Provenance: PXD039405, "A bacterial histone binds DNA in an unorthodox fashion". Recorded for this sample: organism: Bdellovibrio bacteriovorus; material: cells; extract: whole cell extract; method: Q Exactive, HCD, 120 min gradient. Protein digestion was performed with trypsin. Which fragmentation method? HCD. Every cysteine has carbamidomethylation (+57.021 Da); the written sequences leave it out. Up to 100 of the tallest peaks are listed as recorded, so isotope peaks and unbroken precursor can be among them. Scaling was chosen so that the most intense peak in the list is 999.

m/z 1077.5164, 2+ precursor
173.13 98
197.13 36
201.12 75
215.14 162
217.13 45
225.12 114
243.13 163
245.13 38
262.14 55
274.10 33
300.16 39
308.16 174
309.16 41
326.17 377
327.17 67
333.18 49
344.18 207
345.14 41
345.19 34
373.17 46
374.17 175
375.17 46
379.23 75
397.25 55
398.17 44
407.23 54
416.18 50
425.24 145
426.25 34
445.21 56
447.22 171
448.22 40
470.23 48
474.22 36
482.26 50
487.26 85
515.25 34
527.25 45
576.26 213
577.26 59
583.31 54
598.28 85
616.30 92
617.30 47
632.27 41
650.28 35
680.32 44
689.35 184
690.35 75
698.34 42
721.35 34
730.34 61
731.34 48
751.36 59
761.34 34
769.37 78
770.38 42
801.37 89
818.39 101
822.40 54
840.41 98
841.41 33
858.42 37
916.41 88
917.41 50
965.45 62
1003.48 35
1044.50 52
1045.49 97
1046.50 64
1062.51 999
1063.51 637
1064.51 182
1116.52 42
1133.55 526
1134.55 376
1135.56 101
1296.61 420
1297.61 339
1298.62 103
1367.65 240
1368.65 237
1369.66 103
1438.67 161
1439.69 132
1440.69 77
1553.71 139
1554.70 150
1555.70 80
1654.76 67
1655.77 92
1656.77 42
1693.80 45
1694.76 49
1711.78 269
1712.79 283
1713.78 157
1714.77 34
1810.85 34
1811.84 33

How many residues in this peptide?
Its length is 20 residues.

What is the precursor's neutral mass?
2153.018 Da. Working: subtract the proton mass 1.00728 from the m/z, then multiply by 2.

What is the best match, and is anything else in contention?
  ELTVGTDAAYAPFEIENADK	0.99

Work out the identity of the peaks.
* 173.13 = internal TV-CO
* 201.12 = internal TV
* 215.14 = a2+
* 217.13 = internal PF-CO
* 225.12 = b2-H2O+
* 243.13 = b2+
* 245.13 = internal PF
* 262.14 = y2+
* 274.10 = internal GTD
* 326.17 = b3-H2O+
* 327.17 = b3-H2O+ isotope
* 333.18 = y3+
* 344.18 = b3+
* 345.14 = internal GTDA
* 345.19 = b3+ isotope
* 373.17 = internal VGTD
* 374.17 = internal PFE
* 375.17 = internal PFE isotope
* 425.24 = b4-H2O+
* 426.25 = b4-H2O+ isotope
* 445.21 = internal APFE
* 447.22 = y4+
* 448.22 = y4+ isotope
* 482.26 = b5-H2O+
* 487.26 = internal PFEI
* 576.26 = y5+
* 577.26 = y5+ isotope
* 583.31 = b6-H2O+
* 616.30 = internal PFEIE
* 617.30 = internal PFEIE isotope
* 689.35 = y6+
* 690.35 = y6+ isotope
* 698.34 = b7-H2O+
* 730.34 = internal PFEIEN
* 731.34 = internal PFEIEN isotope
* 769.37 = b8-H2O+
* 818.39 = y7+
* 840.41 = b9-H2O+
* 841.41 = b9-H2O+ isotope
* 858.42 = b9+
* 965.45 = y8+
* 1003.48 = b10-H2O+
* 1044.50 = y9-H2O+
* 1045.49 = y9-NH3+
* 1046.50 = y9-NH3+ isotope
* 1062.51 = y9+
* 1063.51 = y9+ isotope
* 1064.51 = y9+ 2nd isotope
* 1116.52 = y10-NH3+
* 1133.55 = y10+
* 1134.55 = y10+ isotope
* 1135.56 = y10+ 2nd isotope
* 1296.61 = y11+
* 1297.61 = y11+ isotope
* 1298.62 = y11+ 2nd isotope
* 1367.65 = y12+
* 1368.65 = y12+ isotope
* 1369.66 = y12+ 2nd isotope
* 1438.67 = y13+
* 1439.69 = y13+ isotope
* 1440.69 = y13+ 2nd isotope
* 1553.71 = y14+
* 1554.70 = y14+ isotope
* 1555.70 = y14+ 2nd isotope
* 1654.76 = y15+
* 1655.77 = y15+ isotope
* 1656.77 = y15+ 2nd isotope
* 1694.76 = y16-NH3+
* 1711.78 = y16+
* 1712.79 = y16+ isotope
* 1713.78 = y16+ 2nd isotope
* 1810.85 = y17+
* 1811.84 = y17+ isotope

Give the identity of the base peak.
The ion observed at m/z 1062.51 is y9+. It represents the last 9 residues (PFEIENADK), charge 1+.

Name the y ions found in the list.
y2, y3, y4, y5, y6, y7, y8, y9, y10, y11, y12, y13, y14, y15, y16 and y17.

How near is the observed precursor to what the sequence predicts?
Since the calculated m/z is 1077.5155, the error works out to +0.8 ppm.

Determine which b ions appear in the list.
b2, b3 and b9.